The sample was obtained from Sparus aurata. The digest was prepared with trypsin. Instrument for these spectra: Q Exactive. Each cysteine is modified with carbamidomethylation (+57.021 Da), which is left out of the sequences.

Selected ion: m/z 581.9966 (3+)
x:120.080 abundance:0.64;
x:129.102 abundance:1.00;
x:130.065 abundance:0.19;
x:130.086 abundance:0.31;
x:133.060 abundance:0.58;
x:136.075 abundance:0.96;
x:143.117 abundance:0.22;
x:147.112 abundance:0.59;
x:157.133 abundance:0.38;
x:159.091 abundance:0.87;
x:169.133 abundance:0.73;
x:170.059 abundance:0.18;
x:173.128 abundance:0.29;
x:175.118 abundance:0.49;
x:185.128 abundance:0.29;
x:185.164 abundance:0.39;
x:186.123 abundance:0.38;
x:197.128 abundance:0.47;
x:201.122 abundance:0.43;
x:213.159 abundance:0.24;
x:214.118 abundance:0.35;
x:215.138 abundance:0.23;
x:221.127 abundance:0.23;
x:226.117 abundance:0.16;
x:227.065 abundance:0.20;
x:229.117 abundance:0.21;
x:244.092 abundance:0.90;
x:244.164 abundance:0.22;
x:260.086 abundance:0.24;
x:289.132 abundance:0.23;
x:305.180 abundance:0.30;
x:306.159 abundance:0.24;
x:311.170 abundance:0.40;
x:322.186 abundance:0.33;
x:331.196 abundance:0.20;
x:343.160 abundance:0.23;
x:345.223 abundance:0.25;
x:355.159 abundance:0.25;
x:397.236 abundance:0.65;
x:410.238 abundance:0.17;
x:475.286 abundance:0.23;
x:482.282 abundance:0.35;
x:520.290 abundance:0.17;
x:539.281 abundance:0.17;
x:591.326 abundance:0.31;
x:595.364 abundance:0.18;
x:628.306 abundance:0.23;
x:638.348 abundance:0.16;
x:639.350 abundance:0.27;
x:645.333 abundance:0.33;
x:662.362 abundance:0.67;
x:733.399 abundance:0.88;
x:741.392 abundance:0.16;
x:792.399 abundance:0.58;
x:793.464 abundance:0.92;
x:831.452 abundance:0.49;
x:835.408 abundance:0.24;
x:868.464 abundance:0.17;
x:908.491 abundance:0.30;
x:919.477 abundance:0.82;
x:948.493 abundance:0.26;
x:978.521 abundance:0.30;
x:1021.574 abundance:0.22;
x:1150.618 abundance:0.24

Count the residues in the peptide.
A total of 16 residues.

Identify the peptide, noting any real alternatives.
1. LAPVNVEIDPTIHGIR | very high, 99%

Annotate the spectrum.
157.133 is a2, 175.118 is y1, 185.128 is b2, 345.223 is y3, 397.236 is y7(2+), 482.282 is y4, 595.364 is y5, 793.464 is y7, 908.491 is y8, 1021.574 is y9, 1150.618 is y10

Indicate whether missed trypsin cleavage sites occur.
Missed cleavages: none.

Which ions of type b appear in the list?
b2.

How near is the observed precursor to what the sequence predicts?
theoretical_mz=581.9966; error=0.0 ppm.

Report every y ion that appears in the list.
y1, y3, y4, y5, y7, y8, y9 and y10.